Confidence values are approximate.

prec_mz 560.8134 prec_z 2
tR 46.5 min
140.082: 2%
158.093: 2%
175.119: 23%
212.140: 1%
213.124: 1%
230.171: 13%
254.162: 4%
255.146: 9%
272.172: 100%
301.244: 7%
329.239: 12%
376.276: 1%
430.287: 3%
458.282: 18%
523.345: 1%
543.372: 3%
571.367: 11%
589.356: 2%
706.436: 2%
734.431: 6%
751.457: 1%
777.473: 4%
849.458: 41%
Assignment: [TMT6plex]-VELYDPR [99%]
Mods: a TMT 6/10/11-plex tag on the N-terminus
Share of listed intensity explained: 95%
Cleavages seen: 6 of 6
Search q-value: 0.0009
Neutral mass: 1119.612 Da
Peak assignments: y1-NH3 at 158.093; y1 at 175.119; tag ion at 230.171; y2-H2O at 254.162; y2-NH3 at 255.146; y2 at 272.172; a1 at 301.244; b1 at 329.239; a2 at 430.287; b2 at 458.282; a3 at 543.372; b3 at 571.367; a4 at 706.436; b4 at 734.431; b5 at 849.458

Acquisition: Sample species: Drosophila melanogaster. Recorded for this sample: run type: fraction series; strain: w1118; material: thorax (skeletal muscle), male; mixed conditions: age 1 week and 8 weeks; fraction: 14. The enzyme used for digestion was trypsin. Spectra were acquired by HCD fragmentation; the instrument was Orbitrap Fusion.